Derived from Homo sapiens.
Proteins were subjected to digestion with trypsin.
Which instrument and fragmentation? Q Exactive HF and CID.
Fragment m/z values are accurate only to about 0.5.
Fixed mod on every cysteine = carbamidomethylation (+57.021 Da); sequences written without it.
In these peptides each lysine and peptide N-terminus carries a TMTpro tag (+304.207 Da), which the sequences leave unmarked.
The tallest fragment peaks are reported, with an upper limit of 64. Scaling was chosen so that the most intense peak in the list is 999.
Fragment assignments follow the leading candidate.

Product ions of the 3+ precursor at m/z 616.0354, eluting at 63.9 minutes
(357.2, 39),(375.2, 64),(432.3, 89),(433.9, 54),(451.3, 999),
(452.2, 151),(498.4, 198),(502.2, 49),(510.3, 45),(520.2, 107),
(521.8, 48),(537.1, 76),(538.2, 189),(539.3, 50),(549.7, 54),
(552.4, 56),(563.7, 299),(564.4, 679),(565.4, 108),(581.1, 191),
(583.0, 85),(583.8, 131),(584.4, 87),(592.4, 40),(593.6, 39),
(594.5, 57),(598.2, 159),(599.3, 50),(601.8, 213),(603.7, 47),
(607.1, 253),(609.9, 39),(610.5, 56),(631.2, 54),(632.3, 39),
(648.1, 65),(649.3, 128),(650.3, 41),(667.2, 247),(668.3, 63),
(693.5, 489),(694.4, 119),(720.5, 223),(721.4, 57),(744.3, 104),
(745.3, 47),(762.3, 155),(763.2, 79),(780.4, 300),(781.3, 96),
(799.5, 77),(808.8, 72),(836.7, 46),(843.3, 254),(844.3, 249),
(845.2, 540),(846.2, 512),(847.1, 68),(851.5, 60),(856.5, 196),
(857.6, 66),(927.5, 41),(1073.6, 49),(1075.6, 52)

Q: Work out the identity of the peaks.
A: y1 = 451.3; y2 = 552.4; y4 = 720.5; y5 = 851.5; b3++ = 498.4; b4++ = 563.7; b6++ = 648.1; y1 M+1 = 452.2; y4 M+1 = 721.4

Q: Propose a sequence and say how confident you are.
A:
1. KEEMPATK (0.85)
2. KEEMAPTK (0.05)

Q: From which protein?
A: Nuclear pore complex protein Nup153 (NUP153, P49790), residues 1072 to 1079.

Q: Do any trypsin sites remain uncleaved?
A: 1 skipped, after K1.